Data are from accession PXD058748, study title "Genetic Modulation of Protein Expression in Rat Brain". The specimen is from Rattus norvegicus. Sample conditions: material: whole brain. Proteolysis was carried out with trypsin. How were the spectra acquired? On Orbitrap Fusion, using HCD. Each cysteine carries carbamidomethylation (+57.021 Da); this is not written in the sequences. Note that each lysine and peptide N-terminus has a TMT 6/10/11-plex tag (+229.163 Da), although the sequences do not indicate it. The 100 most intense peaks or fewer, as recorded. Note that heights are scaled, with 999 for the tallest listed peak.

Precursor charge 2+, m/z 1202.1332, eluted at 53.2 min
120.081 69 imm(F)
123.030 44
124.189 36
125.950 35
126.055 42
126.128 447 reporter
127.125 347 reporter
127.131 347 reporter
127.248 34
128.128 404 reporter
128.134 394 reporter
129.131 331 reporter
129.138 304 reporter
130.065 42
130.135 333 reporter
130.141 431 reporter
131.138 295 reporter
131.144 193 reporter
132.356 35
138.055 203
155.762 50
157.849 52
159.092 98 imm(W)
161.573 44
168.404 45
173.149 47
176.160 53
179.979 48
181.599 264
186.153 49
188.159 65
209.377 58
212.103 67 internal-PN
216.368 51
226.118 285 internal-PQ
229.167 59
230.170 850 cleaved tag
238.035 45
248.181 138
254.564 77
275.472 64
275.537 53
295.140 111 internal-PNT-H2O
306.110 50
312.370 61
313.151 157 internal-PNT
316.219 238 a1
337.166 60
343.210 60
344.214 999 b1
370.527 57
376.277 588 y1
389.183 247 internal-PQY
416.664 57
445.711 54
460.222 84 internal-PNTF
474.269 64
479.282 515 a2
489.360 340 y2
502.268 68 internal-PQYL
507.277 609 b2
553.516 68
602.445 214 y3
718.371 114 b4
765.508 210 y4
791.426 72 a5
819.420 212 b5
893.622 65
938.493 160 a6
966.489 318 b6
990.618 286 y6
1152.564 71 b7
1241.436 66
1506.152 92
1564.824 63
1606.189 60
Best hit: NYPNTFWM[Oxidation]NPQYLIK
Estimated confidence: 0.99
Mods: oxidation on M8 | Molecular formula: C108[13C]8H169N23[15N]2O28S | Error: +0.8 ppm | Protein match: Calpain-2 catalytic subunit (Capn2, Q07009) | Residues: 376-390 | Measured neutral mass: 2402.252 Da